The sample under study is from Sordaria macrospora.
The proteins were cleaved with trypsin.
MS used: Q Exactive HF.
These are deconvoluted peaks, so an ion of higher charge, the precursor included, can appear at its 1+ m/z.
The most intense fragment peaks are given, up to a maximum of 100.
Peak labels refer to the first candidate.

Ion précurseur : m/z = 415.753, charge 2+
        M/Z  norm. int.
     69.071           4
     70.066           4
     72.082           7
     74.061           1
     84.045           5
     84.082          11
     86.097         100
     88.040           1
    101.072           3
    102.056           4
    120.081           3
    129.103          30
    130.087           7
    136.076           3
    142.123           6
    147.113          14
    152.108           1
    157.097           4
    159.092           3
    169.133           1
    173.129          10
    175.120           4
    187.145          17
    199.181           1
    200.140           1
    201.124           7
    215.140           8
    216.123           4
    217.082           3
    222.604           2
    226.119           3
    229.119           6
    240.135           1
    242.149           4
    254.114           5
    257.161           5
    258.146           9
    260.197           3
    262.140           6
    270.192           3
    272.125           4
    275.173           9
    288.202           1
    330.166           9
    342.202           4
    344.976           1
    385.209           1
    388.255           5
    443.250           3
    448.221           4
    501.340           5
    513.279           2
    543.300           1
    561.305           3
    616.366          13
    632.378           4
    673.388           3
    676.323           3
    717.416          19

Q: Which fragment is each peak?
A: y1 +K = 147.113 | y2 +Q = 275.173 | y3 +L = 388.255 | y4 +L = 501.340 | y5 +D = 616.366 | y6 +T = 717.416 | b2 +IT = 215.140 | b3 +D = 330.166 | b4 +L = 443.250 | y1-H2O = 129.103 | y1-NH3 = 130.087 | y2-H2O = 257.161 | y2-NH3 = 258.146 | a2 = 187.145 | internal-DL-CO = 201.124 | internal-TD = 217.082 | internal-DL = 229.119 | internal-LQ = 242.149 | internal-DLL = 342.202 | Imm-T = 74.061 | Imm-Q-NH3 = 84.045 | Imm-K-NH3 = 84.082 | Imm-L/I = 86.097 | Imm-D = 88.040 | Imm-Q = 101.072

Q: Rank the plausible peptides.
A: ITDLLQK (firm, 99%)

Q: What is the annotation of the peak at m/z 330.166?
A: The ion b3 accounts for m/z 330.166: the first 3 residues (ITD), charge 1+.

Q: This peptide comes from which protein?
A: Curved DNA-binding protein (SMACR_01860, A0A8S8ZYR5), residues 191 to 197.